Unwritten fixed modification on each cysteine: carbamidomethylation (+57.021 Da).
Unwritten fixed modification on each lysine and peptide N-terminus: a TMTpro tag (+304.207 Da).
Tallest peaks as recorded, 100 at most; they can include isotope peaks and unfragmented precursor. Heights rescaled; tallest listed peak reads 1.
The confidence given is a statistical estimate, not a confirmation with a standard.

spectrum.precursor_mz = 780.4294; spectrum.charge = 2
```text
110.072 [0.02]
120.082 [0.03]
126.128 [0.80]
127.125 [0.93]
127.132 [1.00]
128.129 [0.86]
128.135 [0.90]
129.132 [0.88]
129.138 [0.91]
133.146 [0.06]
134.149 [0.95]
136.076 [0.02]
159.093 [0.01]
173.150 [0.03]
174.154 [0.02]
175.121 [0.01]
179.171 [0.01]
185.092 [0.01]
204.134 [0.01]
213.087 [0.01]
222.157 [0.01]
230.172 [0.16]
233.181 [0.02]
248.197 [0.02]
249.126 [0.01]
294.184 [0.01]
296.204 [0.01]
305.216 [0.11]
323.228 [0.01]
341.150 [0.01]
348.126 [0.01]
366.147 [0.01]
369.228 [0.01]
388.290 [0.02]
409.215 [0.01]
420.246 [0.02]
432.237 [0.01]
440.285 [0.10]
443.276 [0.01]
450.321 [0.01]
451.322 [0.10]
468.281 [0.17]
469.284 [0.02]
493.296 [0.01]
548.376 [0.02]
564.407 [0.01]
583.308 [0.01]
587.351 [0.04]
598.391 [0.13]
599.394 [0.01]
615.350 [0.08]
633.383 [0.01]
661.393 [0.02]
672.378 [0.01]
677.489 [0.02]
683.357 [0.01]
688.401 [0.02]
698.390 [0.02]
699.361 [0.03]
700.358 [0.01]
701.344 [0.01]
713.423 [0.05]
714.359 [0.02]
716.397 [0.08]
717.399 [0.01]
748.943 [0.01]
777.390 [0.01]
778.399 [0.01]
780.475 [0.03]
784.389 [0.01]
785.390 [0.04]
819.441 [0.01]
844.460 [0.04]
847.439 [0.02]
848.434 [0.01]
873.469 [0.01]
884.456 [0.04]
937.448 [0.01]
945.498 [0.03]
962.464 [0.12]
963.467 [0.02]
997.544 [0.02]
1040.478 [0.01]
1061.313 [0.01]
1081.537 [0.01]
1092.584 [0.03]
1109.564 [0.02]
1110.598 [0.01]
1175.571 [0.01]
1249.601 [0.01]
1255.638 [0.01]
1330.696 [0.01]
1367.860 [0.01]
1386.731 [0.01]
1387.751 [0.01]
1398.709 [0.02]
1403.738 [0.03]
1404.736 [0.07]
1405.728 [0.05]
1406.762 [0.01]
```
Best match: YFTMDFK [0.99]
Chemical formula: C62[13C]14H112N10[15N]4O18S
Theoretical neutral mass: 1558.8351 Da
Bond coverage: 6 of 6
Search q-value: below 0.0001
Assigned peaks: [(120.082, "imm(F)"), (126.128, "tag reporter"), (127.125, "tag reporter"), (127.132, "tag reporter"), (128.129, "tag reporter"), (128.135, "tag reporter"), (129.132, "tag reporter"), (129.138, "tag reporter"), (133.146, "tag reporter"), (134.149, "tag reporter"), (136.076, "imm(Y)"), (249.126, "internal FT"), (305.216, "tag ion"), (348.126, "internal TMD"), (440.285, "a(1)"), (451.322, "y(1)"), (468.281, "b(1)"), (469.284, "b(1) 13C"), (587.351, "a(2)"), (598.391, "y(2)"), (599.394, "y(2) 13C"), (615.350, "b(2)"), (688.401, "a(3)"), (698.390, "b(3)-H2O"), (713.423, "y(3)"), (716.397, "b(3)"), (717.399, "b(3) 13C"), (819.441, "a(4)"), (844.460, "y(4)"), (847.439, "b(4)"), (962.464, "b(5)"), (963.467, "b(5) 13C"), (1092.584, "y(6)")]
Likely also present: DYMAVLIK, charge 2, m/z 780.97; its peaks: y(2) 564.407, b(2) 583.308, y(3) 677.489, b(4) 785.390, b(5) 884.456, b(6) 997.544

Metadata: Organism(s): Mus musculus. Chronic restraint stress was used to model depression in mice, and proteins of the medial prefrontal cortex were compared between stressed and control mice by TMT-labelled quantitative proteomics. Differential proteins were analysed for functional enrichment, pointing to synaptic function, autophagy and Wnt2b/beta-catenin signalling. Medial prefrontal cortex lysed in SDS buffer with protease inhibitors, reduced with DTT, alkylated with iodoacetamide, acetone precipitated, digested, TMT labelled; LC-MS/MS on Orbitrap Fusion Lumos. Conditions of this sample: material: medial prefrontal cortex. Enzyme used for proteolysis: trypsin. Instrument of acquisition: Orbitrap Fusion Lumos.